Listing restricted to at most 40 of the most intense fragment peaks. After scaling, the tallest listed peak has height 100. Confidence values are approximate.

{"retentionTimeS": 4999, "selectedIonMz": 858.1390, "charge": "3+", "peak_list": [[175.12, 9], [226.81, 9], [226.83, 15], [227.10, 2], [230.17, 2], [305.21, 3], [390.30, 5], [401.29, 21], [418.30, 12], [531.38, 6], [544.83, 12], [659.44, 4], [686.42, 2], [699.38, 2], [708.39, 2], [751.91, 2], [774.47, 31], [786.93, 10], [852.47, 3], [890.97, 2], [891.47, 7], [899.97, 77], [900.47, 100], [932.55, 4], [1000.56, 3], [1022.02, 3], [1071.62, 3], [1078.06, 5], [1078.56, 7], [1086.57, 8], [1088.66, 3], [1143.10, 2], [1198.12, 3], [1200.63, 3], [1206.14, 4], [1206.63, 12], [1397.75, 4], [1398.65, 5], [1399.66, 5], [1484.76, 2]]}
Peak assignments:
- 175.12: y1
- 227.10: PE internal
- 305.21: cleaved tag
- 390.30: a1
- 401.29: y3
- 418.30: b1
- 531.38: b2
- 544.83: y9^2
- 659.44: b3
- 686.42: y6
- 699.38: y12-NH3^2
- 774.47: b4
- 786.93: y14^2
- 852.47: p-NH3^3
- 890.97: y16-H2O^2
- 891.47: y16-NH3^2
- 899.97: y16^2
- 900.47: y16^2 iso1
- 932.55: y8
- 1000.56: b6
- 1078.06: y19^2
- 1078.56: y19^2 iso1
- 1086.57: b17^2
- 1088.66: y9
- 1143.10: b18^2
- 1397.75: y12-NH3
- 1484.76: b11
Candidate: [+304.2071]-ILQDPEASPNDRFVAVDLLR (confidence 99%)
PTMs: a TMTpro tag on the N-terminus
Cleavages seen: 11 of 19
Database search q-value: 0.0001
Source protein: Fumarate hydratase class I (fumB, Q6ML67)
Location: 143-162
Measured neutral mass: 2571.395 Da

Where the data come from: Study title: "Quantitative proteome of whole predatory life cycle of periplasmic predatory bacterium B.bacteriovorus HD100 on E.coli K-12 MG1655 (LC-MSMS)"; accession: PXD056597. Source organism: Bdellovibrio bacteriovorus HD100. Conditions of this sample: strain: HD100 and K-12 MG1655; material: cell pellet; genotype: wild type; medium: Ca/HEPES buffer. The sample was digested using trypsin. MS instrument: Orbitrap Fusion Lumos.